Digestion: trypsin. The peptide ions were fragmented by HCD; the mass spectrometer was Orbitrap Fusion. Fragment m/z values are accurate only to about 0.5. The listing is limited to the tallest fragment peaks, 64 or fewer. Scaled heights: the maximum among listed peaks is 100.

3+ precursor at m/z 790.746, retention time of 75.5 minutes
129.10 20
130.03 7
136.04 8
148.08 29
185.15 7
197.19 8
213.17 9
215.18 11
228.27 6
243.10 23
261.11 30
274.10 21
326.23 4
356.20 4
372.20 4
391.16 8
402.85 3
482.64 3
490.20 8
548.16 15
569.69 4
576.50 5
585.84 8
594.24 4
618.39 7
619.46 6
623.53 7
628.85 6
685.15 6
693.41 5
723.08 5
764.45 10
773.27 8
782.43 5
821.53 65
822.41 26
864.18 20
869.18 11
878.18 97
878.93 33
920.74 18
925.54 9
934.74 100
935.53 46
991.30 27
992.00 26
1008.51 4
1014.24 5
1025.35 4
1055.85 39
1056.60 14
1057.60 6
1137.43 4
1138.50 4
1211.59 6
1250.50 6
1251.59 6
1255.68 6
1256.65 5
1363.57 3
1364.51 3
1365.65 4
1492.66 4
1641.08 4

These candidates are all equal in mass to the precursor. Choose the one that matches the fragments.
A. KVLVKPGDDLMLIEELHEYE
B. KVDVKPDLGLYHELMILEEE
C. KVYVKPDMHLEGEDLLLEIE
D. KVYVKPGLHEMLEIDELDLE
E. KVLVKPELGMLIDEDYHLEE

Candidate C, KVYVKPDMHLEGEDLLLEIE. Looking at matched b and y ions, we get 2 for A, 5 for B, 12 for C, 8 for D and 7 for E.

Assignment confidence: 99%
Annotation: y1 = 148.08, y2 = 261.11, b2 = 228.27, b3 = 391.16, b4 = 490.20, b5 = 618.39, b10 = 1211.59, b14 2+ = 821.53, b14 3+ = 548.16, b15 2+ = 878.18, b16 2+ = 934.74, b17 2+ = 991.30, b18 2+ = 1055.85, y2-H2O = 243.10, y3-H2O = 372.20, b15-H2O 2+ = 869.18, b16-H2O 2+ = 925.54, imm Y = 136.04